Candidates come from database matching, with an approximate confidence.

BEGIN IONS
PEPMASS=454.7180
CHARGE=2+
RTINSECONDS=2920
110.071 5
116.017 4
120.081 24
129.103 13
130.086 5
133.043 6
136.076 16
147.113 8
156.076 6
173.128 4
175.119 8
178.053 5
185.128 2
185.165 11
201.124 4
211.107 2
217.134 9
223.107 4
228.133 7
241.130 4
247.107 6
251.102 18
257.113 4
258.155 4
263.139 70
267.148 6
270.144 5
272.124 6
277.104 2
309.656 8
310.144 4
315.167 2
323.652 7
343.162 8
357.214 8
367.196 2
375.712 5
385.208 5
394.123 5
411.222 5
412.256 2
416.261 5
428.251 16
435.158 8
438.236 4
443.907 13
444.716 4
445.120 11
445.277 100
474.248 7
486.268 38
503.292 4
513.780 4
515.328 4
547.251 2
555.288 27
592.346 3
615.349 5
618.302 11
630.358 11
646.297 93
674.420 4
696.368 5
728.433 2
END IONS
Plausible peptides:
- TRLDC[Carbamidomethyl]PF (60%)
Observed mass: 907.421 Da
Fragment annotation: {"120.081": "immonium F", "133.043": "immonium C(cam)", "241.130": "b2-NH3+", "258.155": "b2+", "263.139": "y2+", "323.652": "b5++", "486.268": "b4+", "618.302": "a5+", "646.297": "b5+"}

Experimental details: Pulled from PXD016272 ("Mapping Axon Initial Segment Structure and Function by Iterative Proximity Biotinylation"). Sample species: Rattus norvegicus. Sample conditions: strain: Sprague-Dawley; material: primary hippocampal neurons; extract: streptavidin pull-down of biotinylated proteins. Enzyme used for proteolysis: trypsin. Precursor fragmentation: HCD.